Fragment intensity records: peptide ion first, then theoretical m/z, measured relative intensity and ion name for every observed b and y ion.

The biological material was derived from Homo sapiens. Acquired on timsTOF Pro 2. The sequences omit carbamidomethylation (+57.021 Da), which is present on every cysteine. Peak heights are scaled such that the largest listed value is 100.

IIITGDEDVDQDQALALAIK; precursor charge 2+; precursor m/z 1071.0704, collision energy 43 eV
* 1071.521 100 "b10"
* 340.259 85 "b3"
* 260.197 77 "y2"
* 441.307 72 "b4"
* 942.562 69 "y9"
* 628.439 67 "y6"
* 444.318 65 "y4"
* 227.175 57 "b2"
* 699.476 53 "y7"
* 956.494 52 "b9"
* 515.355 51 "y5"
* 1284.716 48 "y12"
* 498.329 46 "b5"
* 331.234 44 "y3"
* 827.535 44 "y8"
* 857.425 43 "b8"
* 1697.823 41 "b16"
* 1070.620 37 "y10"
* 742.398 26 "b7"
* 613.356 24 "b6"
* 1442.665 23 "b13"
* 1314.606 14 "b12"
* 1185.647 12 "y11"
* 1626.786 11 "b15"

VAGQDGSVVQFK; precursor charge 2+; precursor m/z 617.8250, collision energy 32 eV
* 879.457 100 "y8"
* 1064.537 68 "y10"
* 764.430 47 "y7"
* 521.308 29 "y4"
* 1135.574 28 "y11"
* 422.240 26 "y3"
* 620.377 17 "y5"
* 707.409 17 "y6"
* 294.181 16 "y2"
* 1007.516 10 "y9"
* 356.193 9 "b4"
* 471.220 9 "b5"
* 714.342 8 "b8"
* 615.273 7 "b7"
* 228.134 6 "b3"
* 941.469 5 "b10"
* 813.410 4 "b9"
* 1088.537 3 "b11"
* 528.241 2 "b6"

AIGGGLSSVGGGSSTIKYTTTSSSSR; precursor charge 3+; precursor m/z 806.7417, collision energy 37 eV
* 975.474 100 "y20^2"
* 931.958 77 "y19^2"
* 1117.548 57 "y10"
* 469.277 54 "b6"
* 838.908 54 "y17^2"
* 559.278 46 "y10^2"
* 796.918 45 "b18^2"
* 1089.038 45 "y23^2"
* 826.390 42 "y8"
* 888.442 42 "y18^2"
* 1032.016 40 "y21^2"
* 1060.527 36 "y22^2"
* 1035.521 34 "b23^2"
* 913.474 34 "b12"
* 624.295 33 "y6"
* 356.193 33 "b5"
* 810.397 32 "y16^2"
* 847.441 31 "b19^2"
* 709.860 30 "y13^2"
* 799.431 30 "b10"
* 725.342 30 "y7"
* 781.886 29 "y15^2"
* 742.409 27 "b9"
* 643.341 25 "b8"
* 556.309 14 "b7"
* 989.453 14 "y9"

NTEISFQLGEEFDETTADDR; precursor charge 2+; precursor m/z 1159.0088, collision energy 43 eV
* 290.146 100 "y2"
* 692.325 99 "b6"
* 1119.532 96 "b10"
* 405.173 91 "y3"
* 933.468 85 "b8"
* 1327.528 83 "y11"
* 577.258 78 "y5"
* 820.384 78 "b7"
* 545.257 75 "b5"
* 1625.693 74 "y14"
* 476.210 70 "y4"
* 1069.443 68 "y9"
* 345.140 62 "b3"
* 807.348 58 "y7"
* 1384.550 58 "y12"
* 458.225 55 "b4"
* 990.489 49 "b9"
* 678.305 46 "y6"
* 922.375 36 "y8"
* 1248.574 16 "b11"

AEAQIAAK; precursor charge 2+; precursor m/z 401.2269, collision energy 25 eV
* 601.367 100 "y6"
* 289.187 35 "y3"
* 530.330 28 "y5"
* 584.304 27 "b6"
* 730.409 23 "y7"
* 400.183 19 "b4"
* 402.271 18 "y4"
* 513.267 17 "b5"

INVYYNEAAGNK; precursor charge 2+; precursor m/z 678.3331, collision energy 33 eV
* 866.400 100 "y8"
* 1029.464 84 "y9"
* 327.203 55 "b3"
* 261.156 55 "y2"
* 703.337 50 "y7"
* 228.134 50 "b2"
* 490.266 41 "b4"
* 1128.532 38 "y10"
* 967.452 32 "b8"
* 389.214 24 "y4"
* 767.372 24 "b6"
* 653.329 21 "b5"
* 589.294 18 "y6"
* 1242.575 6 "y11"